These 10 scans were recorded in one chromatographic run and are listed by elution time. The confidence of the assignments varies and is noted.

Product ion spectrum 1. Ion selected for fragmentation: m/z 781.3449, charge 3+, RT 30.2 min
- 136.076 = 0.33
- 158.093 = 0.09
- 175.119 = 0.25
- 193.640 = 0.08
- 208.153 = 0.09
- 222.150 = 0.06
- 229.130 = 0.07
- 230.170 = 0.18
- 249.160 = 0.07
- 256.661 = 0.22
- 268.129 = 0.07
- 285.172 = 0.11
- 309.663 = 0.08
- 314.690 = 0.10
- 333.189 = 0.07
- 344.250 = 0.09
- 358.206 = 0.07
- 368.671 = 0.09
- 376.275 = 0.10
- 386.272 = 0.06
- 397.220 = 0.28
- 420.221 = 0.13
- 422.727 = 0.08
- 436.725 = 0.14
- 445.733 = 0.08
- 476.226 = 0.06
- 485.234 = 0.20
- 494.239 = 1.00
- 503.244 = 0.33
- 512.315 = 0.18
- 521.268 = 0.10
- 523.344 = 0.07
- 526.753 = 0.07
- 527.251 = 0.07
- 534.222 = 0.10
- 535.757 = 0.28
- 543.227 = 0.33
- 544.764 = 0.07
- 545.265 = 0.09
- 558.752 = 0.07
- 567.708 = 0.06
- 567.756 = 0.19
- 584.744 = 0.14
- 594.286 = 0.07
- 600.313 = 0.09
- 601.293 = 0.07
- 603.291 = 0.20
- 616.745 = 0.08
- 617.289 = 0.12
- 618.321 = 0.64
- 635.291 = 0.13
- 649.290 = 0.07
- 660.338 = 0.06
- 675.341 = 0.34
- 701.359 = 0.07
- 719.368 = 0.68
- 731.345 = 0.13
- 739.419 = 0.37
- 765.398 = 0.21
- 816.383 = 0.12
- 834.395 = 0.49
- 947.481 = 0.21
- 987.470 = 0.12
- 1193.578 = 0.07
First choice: [+229.1629]-RGS[+79.9663]GSSEDM[+15.9949]YLDTPTSASR
Certainty: 0.98
Modified residues: a TMT 6/10/11-plex tag on the N-terminus, phosphorylation on S3 and oxidation on M9 | Elemental formula: C88[13C]4H150N26[15N]O40PS | Error: +1.4 ppm | Order taken from the database: S3-D8, A17-S18
Annotated peaks: 136.076 = Y immonium, 158.093 = y1-NH3, 175.119 = y1, 193.640 = b1++, 222.150 = b2++, 230.170 = whole tag, 256.661 = b3-H3PO4++, 285.172 = b4-H3PO4++, 309.663 = y6++, 333.189 = y3, 368.671 = b5-H2O++, 386.272 = b1, 420.221 = y4, 436.725 = b7-H3PO4++, 494.239 = b8-H3PO4++, 512.315 = b3-H3PO4, 521.268 = y5, 534.222 = b8-H2O++, 543.227 = b8++, 567.756 = b9-H3PO4++, 600.313 = y6-H2O, 601.293 = y6-NH3, 616.745 = b9++, 618.321 = y6, 701.359 = y7-H2O, 719.368 = y7, 816.383 = y8-H2O, 834.395 = y8, 947.481 = y9, 987.470 = b8-H3PO4, 1193.578 = y11-CH4SO

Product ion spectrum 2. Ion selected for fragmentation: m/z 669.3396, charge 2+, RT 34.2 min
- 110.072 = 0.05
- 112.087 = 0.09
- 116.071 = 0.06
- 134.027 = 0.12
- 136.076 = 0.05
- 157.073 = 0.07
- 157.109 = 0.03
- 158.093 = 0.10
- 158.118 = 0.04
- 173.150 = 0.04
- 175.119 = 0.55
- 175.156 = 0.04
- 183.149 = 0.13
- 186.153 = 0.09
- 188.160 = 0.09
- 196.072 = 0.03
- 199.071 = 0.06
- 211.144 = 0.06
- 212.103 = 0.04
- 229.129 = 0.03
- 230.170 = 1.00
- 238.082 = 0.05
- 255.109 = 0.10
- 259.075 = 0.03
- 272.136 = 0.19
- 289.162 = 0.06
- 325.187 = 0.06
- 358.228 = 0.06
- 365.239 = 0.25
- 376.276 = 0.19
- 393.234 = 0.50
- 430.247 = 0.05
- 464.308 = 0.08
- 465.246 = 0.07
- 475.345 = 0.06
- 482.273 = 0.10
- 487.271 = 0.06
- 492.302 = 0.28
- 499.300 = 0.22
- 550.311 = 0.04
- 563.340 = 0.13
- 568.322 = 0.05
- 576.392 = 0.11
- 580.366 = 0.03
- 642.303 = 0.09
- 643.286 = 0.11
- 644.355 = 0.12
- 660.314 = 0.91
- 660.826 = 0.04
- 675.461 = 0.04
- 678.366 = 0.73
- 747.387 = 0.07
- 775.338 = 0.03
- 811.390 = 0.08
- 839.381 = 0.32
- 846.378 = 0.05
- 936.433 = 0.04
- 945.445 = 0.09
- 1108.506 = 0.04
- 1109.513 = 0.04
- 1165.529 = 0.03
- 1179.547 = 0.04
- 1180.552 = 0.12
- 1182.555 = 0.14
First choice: no peptide assigned

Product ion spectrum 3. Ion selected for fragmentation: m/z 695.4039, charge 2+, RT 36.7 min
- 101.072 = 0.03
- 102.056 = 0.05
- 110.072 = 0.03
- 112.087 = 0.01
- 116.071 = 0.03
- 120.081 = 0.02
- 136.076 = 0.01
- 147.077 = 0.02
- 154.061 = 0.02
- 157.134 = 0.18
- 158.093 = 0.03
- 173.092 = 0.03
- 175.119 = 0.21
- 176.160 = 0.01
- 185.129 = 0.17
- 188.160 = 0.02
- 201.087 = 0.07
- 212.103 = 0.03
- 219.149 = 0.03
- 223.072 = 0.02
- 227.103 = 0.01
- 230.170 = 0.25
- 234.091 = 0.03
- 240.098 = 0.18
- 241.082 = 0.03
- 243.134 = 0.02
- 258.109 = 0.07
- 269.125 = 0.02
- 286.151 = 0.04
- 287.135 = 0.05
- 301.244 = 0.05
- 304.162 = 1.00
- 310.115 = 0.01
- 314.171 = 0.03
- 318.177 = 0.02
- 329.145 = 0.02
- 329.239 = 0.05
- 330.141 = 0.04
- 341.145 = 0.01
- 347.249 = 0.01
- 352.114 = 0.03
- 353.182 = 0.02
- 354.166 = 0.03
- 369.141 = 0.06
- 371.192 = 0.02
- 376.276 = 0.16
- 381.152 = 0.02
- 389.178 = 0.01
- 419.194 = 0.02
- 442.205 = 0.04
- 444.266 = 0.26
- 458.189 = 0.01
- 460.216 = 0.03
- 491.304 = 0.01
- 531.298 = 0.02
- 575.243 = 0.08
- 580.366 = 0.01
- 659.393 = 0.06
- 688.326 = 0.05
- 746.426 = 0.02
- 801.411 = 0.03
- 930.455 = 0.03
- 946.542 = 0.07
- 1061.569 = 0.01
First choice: [+229.1629]-VN[+0.9840]SLSPADK[+229.1629]
Certainty: 0.99
Modified residues: a TMT 6/10/11-plex tag on the N-terminus, deamidation on N2 and a TMT 6/10/11-plex tag on K9 | Elemental formula: C55[13C]8H106N12[15N]2O20 | Error: +1.1 ppm | Order taken from the database: P6-A7
Annotated peaks: 230.170 = whole tag, 301.244 = a1, 329.239 = b1, 376.276 = y1, 444.266 = b2, 491.304 = y2, 531.298 = b3, 659.393 = y4, 746.426 = y5, 946.542 = y7, 1061.569 = y8

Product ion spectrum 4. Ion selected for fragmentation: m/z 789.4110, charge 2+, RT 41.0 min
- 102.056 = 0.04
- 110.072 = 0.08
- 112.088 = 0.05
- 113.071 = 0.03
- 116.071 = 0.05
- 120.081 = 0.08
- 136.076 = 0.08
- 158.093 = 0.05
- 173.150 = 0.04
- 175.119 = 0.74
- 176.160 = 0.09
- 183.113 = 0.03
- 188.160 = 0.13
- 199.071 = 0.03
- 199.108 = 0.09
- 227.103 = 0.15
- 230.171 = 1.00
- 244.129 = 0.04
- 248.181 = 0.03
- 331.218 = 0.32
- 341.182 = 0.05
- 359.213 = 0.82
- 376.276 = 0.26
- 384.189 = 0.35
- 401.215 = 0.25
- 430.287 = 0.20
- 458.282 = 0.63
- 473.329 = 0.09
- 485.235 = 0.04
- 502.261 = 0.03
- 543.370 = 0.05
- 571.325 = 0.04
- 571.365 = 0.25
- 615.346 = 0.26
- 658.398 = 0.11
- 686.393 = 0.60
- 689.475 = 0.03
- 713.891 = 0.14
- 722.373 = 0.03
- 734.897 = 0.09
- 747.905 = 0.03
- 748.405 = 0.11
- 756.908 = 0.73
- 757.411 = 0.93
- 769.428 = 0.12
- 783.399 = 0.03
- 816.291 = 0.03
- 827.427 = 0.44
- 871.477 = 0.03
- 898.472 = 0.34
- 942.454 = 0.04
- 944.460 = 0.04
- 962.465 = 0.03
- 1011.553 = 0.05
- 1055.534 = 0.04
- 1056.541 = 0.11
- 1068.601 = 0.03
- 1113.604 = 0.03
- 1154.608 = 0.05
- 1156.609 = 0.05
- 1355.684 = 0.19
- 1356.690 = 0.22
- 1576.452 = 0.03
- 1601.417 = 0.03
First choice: [+229.1629]-EVIDM[+15.9949]ELTPER with an M+1 precursor
Certainty: 0.99
Modified residues: a TMT 6/10/11-plex tag on the N-terminus and oxidation on M5 | Elemental formula: C64[13C]4H114N15[15N]O24S | Order taken from the database: M5-E6, P9-E10
Annotated peaks: 102.056 = E immonium, 112.088 = R-NH3 immonium, 158.093 = y1-NH3, 175.119 = y1, 199.108 = int. TP, 227.103 = int. PE, 230.171 = whole tag, 331.218 = a1, 359.213 = b1, 384.189 = y3-NH3, 401.215 = y3, 430.287 = a2, 458.282 = b2, 485.235 = y4-NH3, 502.261 = y4, 543.370 = a3, 571.365 = b3, 615.346 = y5, 658.398 = a4, 686.393 = b4, 756.908 = precursor-CH4SO++, 757.411 = precursor-CH4SO++ M+1, 769.428 = b5-CH4SO, 827.427 = y7-CH4SO, 898.472 = b6-CH4SO, 942.454 = y8-CH4SO, 944.460 = b6-H2O, 962.465 = b6, 1011.553 = b7-CH4SO, 1055.534 = y9-CH4SO, 1056.541 = y9-CH4SO M+1, 1154.608 = y10-CH4SO

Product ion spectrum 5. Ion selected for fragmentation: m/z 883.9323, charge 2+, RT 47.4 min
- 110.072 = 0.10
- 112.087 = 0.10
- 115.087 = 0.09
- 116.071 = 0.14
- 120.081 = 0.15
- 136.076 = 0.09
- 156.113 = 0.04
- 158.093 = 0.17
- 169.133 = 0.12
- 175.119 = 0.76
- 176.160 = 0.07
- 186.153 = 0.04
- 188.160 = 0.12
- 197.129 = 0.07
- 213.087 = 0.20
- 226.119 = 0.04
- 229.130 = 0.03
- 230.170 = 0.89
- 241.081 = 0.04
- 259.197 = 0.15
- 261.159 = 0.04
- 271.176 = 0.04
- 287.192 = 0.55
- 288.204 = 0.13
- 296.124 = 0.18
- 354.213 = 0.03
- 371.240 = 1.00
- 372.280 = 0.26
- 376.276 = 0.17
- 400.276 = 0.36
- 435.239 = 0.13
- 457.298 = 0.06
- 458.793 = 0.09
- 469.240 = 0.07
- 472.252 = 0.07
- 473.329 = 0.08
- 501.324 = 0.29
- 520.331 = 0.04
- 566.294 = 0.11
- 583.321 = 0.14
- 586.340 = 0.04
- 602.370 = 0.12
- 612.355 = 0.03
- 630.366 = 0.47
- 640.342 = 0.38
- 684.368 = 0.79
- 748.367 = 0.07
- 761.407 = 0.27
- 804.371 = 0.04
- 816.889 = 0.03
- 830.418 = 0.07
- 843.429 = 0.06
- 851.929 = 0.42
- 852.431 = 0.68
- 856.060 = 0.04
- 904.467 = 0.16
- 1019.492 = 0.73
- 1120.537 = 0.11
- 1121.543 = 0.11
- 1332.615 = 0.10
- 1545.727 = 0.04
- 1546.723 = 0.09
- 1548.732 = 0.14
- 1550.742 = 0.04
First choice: [+229.1629]-GLTEME[+14.0157]DTPDM[+15.9949]LR
Certainty: 0.90
Modified residues: a TMT 6/10/11-plex tag on the N-terminus, methylation on E6 and oxidation on M11 | Elemental formula: C70[13C]4H124N17[15N]O27S2 | Error: +4.0 ppm | Order taken from the database: P9-D10
Annotated peaks: 112.087 = R-NH3 immonium, 158.093 = y1-NH3, 175.119 = y1, 230.170 = whole tag, 259.197 = a1, 271.176 = y2-NH3, 287.192 = b1, 288.204 = y2, 371.240 = y3-CH4SO, 372.280 = a2, 400.276 = b2, 435.239 = y3, 473.329 = a3, 501.324 = b3, 583.321 = y5-CH4SO, 602.370 = a4, 612.355 = b4-H2O, 630.366 = b4, 684.368 = y6-CH4SO, 748.367 = y6, 761.407 = b5, 851.929 = precursor-CH4SO++, 852.431 = precursor-CH4SO++ M+1, 904.467 = b6, 1019.492 = b7, 1120.537 = b8, 1121.543 = b8 M+1, 1332.615 = b10

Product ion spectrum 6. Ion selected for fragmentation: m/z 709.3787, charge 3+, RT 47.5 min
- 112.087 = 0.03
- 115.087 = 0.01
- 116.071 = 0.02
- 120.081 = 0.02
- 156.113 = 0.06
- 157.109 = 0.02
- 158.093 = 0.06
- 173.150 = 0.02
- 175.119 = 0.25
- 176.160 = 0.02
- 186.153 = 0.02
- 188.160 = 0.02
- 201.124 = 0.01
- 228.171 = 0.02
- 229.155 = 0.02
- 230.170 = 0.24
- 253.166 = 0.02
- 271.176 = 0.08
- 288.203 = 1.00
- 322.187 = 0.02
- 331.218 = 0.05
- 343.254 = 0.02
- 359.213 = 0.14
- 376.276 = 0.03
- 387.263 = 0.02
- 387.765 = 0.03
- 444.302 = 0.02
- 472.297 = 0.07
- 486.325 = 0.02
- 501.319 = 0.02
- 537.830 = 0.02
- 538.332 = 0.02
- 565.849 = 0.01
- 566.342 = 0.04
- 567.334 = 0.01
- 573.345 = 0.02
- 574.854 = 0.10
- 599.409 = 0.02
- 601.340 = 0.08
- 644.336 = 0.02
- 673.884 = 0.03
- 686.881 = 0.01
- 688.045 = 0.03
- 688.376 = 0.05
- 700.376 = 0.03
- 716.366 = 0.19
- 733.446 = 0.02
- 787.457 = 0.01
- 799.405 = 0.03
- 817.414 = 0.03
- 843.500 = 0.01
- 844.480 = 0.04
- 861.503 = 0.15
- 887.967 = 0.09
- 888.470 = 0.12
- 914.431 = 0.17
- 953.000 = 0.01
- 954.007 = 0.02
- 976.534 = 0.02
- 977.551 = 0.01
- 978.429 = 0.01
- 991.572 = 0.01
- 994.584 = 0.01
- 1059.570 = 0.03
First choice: [+229.1629]-ELEDM[+15.9949]N[+0.9840]QK[+229.1629]LFDLR
Certainty: 0.99
Modified residues: a TMT 6/10/11-plex tag on the N-terminus, oxidation on M5, deamidation on N6 and a TMT 6/10/11-plex tag on K8 | Elemental formula: C87[13C]8H154N20[15N]2O30S | Error: +0.5 ppm | Order taken from the database: M5-N6, Q7-D11
Annotated peaks: 112.087 = R-NH3 immonium, 120.081 = F immonium, 157.109 = y1-H2O, 158.093 = y1-NH3, 175.119 = y1, 230.170 = whole tag, 271.176 = y2-NH3, 288.203 = y2, 331.218 = a1, 359.213 = b1, 444.302 = a2, 472.297 = b2, 486.325 = int. QK[+229.1629], 565.849 = y7-H2O++, 566.342 = y7-NH3++, 573.345 = a3, 574.854 = y7++, 599.409 = int. QK[+229.1629]L, 601.340 = b3, 688.045 = precursor-CH4SO+++, 688.376 = a4, 716.366 = b4, 733.446 = int. K[+229.1629]LFD, 799.405 = b5-CH4SO, 914.431 = b6-CH4SO, 978.429 = b6

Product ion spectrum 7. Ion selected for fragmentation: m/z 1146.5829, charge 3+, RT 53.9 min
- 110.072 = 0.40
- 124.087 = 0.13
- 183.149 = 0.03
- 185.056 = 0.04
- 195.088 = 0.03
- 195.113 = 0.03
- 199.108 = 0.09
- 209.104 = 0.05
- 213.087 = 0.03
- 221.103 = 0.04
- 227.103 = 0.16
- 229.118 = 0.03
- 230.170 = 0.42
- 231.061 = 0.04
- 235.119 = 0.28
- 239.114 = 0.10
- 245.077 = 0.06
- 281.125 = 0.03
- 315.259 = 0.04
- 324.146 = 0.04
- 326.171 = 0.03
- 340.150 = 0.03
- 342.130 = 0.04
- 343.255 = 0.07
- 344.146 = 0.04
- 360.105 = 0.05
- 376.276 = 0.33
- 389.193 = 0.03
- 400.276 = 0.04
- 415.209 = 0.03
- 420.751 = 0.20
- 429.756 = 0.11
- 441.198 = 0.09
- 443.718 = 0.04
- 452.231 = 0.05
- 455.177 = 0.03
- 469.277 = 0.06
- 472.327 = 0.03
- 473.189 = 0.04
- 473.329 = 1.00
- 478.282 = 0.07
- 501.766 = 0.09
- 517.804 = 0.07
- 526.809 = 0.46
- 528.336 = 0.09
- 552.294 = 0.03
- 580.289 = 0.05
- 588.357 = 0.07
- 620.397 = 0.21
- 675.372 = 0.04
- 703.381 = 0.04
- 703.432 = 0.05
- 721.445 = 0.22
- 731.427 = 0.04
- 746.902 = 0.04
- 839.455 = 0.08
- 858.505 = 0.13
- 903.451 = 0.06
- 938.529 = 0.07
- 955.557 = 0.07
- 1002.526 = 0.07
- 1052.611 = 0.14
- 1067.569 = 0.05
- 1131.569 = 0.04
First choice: [+229.1629]-IGQM[+15.9949]NNVELDDELLDPEVDPPHTFPK[+229.1629] with an M+1 precursor
Certainty: 0.99
Modified residues: a TMT 6/10/11-plex tag on the N-terminus, oxidation on M4 and a TMT 6/10/11-plex tag on K26 | Elemental formula: C146[13C]8H240N34[15N]2O50S | Order taken from the database: L9-D15, P16-D19
Annotated peaks: 110.072 = H immonium, 195.113 = int. PP, 199.108 = int. PE-CO, 213.087 = int. DP, 221.103 = int. HT-H2O, 227.103 = int. PE, 229.118 = int. VE, 230.170 = whole tag, 231.061 = int. DD, 235.119 = int. PH, 239.114 = int. HT, 245.077 = int. DE, 315.259 = a1, 326.171 = int. LDP, 342.130 = int. DPE, 343.255 = b1, 344.146 = int. LDD, 360.105 = int. DDE, 376.276 = y1, 400.276 = b2, 420.751 = y5-H2O++, 429.756 = y5++, 441.198 = int. DPEV, 469.277 = y6-H2O++, 473.189 = int. ELDD, 473.329 = y2, 478.282 = y6++, 517.804 = y7-H2O++, 526.809 = y7++, 528.336 = b3, 580.289 = int. PPHTF, 620.397 = y3, 675.372 = b4, 703.432 = y4-H2O, 721.445 = y4, 746.902 = y11++, 839.455 = b6-CH4SO, 858.505 = y5, 903.451 = b6, 938.529 = y6-NH3, 955.557 = y6, 1002.526 = b7, 1052.611 = y7, 1067.569 = b8-CH4SO, 1131.569 = b8

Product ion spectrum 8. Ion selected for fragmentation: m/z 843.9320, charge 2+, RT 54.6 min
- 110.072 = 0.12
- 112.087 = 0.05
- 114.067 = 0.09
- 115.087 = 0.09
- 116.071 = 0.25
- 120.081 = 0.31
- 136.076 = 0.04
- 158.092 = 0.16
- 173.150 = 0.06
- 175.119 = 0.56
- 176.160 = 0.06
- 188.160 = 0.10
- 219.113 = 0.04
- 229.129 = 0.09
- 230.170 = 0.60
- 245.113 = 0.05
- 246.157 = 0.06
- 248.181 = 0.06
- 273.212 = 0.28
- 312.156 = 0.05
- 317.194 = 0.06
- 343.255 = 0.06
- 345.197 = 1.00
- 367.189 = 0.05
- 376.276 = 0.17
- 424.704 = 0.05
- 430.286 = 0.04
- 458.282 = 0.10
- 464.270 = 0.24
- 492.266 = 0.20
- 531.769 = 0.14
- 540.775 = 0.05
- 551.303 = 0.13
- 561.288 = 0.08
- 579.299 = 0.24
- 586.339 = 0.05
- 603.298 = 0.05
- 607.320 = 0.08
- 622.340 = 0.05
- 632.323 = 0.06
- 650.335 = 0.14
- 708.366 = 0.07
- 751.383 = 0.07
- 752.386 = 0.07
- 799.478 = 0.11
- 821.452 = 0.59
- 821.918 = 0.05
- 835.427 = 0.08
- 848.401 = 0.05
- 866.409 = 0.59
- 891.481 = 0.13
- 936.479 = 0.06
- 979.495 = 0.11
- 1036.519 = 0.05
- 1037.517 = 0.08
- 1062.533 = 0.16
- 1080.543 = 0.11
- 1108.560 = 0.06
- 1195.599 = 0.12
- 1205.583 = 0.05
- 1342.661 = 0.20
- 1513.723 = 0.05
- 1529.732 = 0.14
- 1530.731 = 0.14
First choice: [+229.1629]-DFSATDLTE[+14.0157]FAAR
Certainty: 0.90
Modified residues: a TMT 6/10/11-plex tag on the N-terminus and methylation on E9 | Elemental formula: C72[13C]4H116N17[15N]O25 | Error: +1.8 ppm | Order taken from the database: E9-F10
Annotated peaks: 112.087 = R-NH3 immonium, 120.081 = F immonium, 158.092 = y1-NH3, 175.119 = y1, 219.113 = int. FA, 229.129 = y2-NH3, 230.170 = whole tag, 245.113 = int. TE[+14.0157], 246.157 = y2, 317.194 = y3, 345.197 = b1, 492.266 = b2, 551.303 = a3, 561.288 = b3-H2O, 579.299 = b3, 607.320 = y5, 622.340 = a4, 632.323 = b4-H2O, 650.335 = b4, 708.366 = y6, 751.383 = b5, 821.452 = y7, 848.401 = b6-H2O, 866.409 = b6, 936.479 = y8, 979.495 = b7, 1037.517 = y9, 1062.533 = b8-H2O, 1080.543 = b8, 1108.560 = y10, 1195.599 = y11, 1205.583 = b9-H2O, 1342.661 = y12

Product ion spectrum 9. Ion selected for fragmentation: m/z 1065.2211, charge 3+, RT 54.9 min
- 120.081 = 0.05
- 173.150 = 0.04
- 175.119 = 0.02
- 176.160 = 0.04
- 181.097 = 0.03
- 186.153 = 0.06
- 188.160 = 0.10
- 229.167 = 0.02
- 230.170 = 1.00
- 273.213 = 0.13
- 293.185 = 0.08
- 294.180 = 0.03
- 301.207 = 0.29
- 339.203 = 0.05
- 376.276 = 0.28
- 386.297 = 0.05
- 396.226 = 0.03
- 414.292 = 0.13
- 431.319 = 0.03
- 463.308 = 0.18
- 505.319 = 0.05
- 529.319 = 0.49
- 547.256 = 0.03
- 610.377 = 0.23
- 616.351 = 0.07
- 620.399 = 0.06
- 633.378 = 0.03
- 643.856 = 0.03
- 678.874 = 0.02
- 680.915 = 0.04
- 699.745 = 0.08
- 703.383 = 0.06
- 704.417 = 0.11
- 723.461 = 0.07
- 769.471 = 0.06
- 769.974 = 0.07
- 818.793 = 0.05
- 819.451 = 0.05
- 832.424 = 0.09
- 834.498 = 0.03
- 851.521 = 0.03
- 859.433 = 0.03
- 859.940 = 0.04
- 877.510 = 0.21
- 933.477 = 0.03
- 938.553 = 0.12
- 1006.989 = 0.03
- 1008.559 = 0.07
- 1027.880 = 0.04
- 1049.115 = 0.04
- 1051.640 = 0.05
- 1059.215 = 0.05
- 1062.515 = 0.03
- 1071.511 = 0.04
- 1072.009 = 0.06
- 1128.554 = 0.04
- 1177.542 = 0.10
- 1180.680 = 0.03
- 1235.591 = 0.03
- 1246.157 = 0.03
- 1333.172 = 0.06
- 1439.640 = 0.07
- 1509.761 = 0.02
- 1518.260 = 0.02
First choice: [+229.1629]-AIDSSETEDFDSEK[+229.1629]EISQIFSK[+229.1629] with an M+1 precursor
Certainty: 0.99
Modified residues: a TMT 6/10/11-plex tag on the N-terminus, a TMT 6/10/11-plex tag on K14 and a TMT 6/10/11-plex tag on K22 | Elemental formula: C131[13C]12H225N28[15N]3O50 | Order taken from the database: F10-D11, S12-E13
Annotated peaks: 120.081 = F immonium, 230.170 = whole tag, 273.213 = a1, 301.207 = b1, 376.276 = y1, 386.297 = a2, 414.292 = b2, 463.308 = y2, 529.319 = b3, 610.377 = y3, 616.351 = b4, 703.383 = b5, 723.461 = y4, 769.471 = y9++, 769.974 = y9++ M+1, 832.424 = b6, 834.498 = y5-NH3, 851.521 = y5, 877.510 = y11++, 933.477 = b7, 938.553 = y6, 1006.989 = b14++, 1008.559 = y13++, 1051.640 = y7, 1059.215 = precursor-NH3+++, 1062.515 = b8, 1071.511 = b15++, 1072.009 = b15++ M+1, 1177.542 = b9, 1180.680 = y8, 1235.591 = b18++, 1439.640 = b11

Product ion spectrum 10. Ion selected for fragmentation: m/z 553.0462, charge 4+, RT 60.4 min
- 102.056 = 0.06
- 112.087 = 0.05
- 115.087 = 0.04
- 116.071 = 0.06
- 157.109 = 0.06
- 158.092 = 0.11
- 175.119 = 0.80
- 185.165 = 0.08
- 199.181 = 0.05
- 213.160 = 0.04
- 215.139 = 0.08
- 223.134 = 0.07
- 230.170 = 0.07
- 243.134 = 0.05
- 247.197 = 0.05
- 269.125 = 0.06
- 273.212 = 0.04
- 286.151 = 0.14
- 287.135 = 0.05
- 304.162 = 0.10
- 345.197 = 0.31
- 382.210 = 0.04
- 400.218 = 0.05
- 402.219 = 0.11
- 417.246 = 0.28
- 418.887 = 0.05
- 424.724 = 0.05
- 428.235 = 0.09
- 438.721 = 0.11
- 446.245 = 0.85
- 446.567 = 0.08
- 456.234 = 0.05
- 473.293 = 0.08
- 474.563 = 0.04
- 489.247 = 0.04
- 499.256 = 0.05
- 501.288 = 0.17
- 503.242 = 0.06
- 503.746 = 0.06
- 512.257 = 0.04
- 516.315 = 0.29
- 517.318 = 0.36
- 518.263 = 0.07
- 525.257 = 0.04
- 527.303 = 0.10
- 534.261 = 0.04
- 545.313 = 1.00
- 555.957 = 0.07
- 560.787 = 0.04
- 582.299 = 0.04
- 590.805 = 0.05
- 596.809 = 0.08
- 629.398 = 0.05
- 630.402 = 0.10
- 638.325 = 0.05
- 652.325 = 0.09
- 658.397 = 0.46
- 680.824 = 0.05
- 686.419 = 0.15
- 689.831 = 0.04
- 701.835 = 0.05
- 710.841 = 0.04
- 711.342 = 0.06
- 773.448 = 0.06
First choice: no confident match

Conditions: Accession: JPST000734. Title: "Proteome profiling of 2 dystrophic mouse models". Sample from Mus musculus. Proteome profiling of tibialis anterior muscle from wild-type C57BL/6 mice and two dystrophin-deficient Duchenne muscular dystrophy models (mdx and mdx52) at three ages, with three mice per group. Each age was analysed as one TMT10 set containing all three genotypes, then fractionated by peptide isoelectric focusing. Sample conditions: strain: C57BL/6 background; material: tibialis anterior muscle; health: mixed: healthy and Duchenne muscular dystrophy models; multiplexed genotypes: wild type, mdx, mdx52 (3 mice each); fraction: IEF fraction 15. Proteins were digested with trypsin. Fragment spectra were generated by HCD and measured on Q Exactive.